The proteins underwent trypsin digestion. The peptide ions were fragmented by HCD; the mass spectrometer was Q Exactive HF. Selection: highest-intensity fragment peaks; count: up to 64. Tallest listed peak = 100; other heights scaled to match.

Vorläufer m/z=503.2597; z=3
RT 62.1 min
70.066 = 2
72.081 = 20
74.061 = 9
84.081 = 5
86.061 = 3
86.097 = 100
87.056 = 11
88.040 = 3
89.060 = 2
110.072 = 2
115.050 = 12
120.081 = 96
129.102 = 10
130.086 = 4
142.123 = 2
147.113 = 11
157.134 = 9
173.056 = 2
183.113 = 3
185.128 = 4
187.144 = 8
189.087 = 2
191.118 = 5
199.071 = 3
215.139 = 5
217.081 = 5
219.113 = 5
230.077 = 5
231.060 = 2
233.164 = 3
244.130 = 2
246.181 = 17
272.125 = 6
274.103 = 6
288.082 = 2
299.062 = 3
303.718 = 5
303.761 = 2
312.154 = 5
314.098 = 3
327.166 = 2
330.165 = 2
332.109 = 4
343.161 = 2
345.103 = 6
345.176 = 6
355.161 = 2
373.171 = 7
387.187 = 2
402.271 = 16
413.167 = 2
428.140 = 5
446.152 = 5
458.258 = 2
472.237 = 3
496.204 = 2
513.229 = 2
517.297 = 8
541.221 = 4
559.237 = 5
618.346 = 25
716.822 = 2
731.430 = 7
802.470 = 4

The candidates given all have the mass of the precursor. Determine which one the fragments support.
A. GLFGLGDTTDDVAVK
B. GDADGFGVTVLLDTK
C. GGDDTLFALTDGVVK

C, namely GGDDTLFALTDGVVK. Count the b and y ions that match: 3 for A, 3 for B and 13 for C.

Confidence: near certain
Ions assigned:
147.113: y1 +K
74.061: y1^2+
246.181: y2 +V
402.271: y4 +GV
517.297: y5 +D
618.346: y6 +T
731.430: y7 +L
802.470: y8 +A
115.050: b2 +GG
230.077: b3 +D
345.103: b4 +D
446.152: b5 +T
559.237: b6 +L
129.102: y1-H2O
130.086: y1-NH3
428.140: b5-H2O
541.221: b6-H2O
87.056: a2
157.134: AL-CO internal
173.056: GD internal
185.128: AL internal
187.144: TL-CO internal
189.087: DT-CO internal
191.118: FA-CO internal
199.071: DT-H2O internal
215.139: TL internal
217.081: DT internal
219.113: FA internal
231.060: DD internal
272.125: DGV internal
274.103: TDG internal
288.082: GDD internal
312.154: DTL-H2O internal
314.098: DDT-H2O internal
330.165: DTL internal
332.109: DDT internal
373.171: TDGV internal
387.187: LTDG internal
72.081: V immonium
84.081: K-NH3 immonium
86.097: L/I immonium
88.040: D immonium
120.081: F immonium